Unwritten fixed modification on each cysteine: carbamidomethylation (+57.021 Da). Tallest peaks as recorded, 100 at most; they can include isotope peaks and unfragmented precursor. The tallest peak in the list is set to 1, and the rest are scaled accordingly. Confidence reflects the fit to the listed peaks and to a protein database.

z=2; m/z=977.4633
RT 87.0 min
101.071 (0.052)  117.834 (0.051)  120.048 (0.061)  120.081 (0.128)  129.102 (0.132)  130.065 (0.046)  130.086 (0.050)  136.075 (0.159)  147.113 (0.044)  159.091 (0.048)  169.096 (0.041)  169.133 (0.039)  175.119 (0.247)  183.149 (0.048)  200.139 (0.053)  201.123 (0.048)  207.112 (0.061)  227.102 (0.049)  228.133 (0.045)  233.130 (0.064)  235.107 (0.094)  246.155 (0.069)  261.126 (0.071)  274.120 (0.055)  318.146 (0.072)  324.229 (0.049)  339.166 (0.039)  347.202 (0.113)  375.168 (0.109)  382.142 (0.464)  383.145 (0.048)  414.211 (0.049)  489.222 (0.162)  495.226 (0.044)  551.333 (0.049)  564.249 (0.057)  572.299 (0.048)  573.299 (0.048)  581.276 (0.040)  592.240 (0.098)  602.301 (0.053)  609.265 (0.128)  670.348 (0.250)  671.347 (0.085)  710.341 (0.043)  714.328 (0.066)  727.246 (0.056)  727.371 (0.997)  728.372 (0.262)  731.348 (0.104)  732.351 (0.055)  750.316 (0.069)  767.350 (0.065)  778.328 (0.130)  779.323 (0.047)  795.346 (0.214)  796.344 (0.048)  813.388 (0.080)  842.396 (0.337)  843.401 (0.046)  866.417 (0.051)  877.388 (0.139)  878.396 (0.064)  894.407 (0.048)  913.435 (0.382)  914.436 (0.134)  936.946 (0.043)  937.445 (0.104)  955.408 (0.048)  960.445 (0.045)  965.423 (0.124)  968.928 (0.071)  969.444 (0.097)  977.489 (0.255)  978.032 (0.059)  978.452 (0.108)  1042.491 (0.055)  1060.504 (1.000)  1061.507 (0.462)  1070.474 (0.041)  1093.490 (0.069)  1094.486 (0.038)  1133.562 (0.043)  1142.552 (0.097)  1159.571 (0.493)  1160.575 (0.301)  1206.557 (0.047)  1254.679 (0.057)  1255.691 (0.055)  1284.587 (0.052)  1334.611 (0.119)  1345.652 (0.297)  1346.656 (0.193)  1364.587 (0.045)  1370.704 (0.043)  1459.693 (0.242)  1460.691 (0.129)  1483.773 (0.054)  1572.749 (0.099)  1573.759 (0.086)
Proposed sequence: AYM(+15.99)LNWVFADGPPETAR
How sure: confident, 99%
Other possibilities: none
Mods: oxidation on M3 | Formula: C89H128N22O26S | Theoretical neutral mass: 1952.9091 Da | Explained intensity: 75% | Bond coverage: 13 of 16 | Source protein: starch synthase (AXG93_4085s1320, A0A176WHZ6) | Residues: 508-524 | Taxon: Marchantia polymorpha | Order taken from the database: A1-Y2, P12-E14
Fragment matches: 120.081 (Imm-F); 136.075 (Imm-Y); 159.091 (Imm-W); 175.119 (y1); 200.139 (internal-LN-CO); 207.112 (a2); 227.102 (internal-PE); 228.133 (internal-LN); 233.130 (internal-M(+15.99)L-CO); 235.107 (b2); 246.155 (y2); 261.126 (internal-M(+15.99)L); 318.146 (b3-CH4SO); 347.202 (y3); 375.168 (internal-M(+15.99)LN); 382.142 (b3); 383.145 (b3 iso1); 414.211 (internal-LNW); 495.226 (b4); 581.276 (a5); 592.240 (b5-NH3); 609.265 (b5); 670.348 (y6); 671.347 (y6 iso1); 710.341 (y7-NH3); 727.371 (y7); 728.372 (y7 iso1); 731.348 (b6-CH4SO); 732.351 (b6-CH4SO iso1); 767.350 (a6); 795.346 (b6); 796.344 (b6 iso1); 842.396 (y8); 843.401 (y8 iso1); 866.417 (a7); 877.388 (b7-NH3); 878.396 (b7-NH3 iso1); 894.407 (b7); 913.435 (y9); 914.436 (y9 iso1); 977.489 (b8-CH4SO); 1042.491 (y10-H2O); 1060.504 (y10); 1061.507 (y10 iso1); 1142.552 (y11-NH3); 1159.571 (y11); 1160.575 (y11 iso1); 1345.652 (y12); 1346.656 (y12 iso1); 1364.587 (b12-NH3); 1459.693 (y13); 1460.691 (y13 iso1)

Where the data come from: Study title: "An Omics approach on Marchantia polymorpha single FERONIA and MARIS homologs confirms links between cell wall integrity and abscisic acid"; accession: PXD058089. The sample was prepared from Marchantia polymorpha. The proteins underwent trypsin digestion. Instrument: Q Exactive Plus, HCD.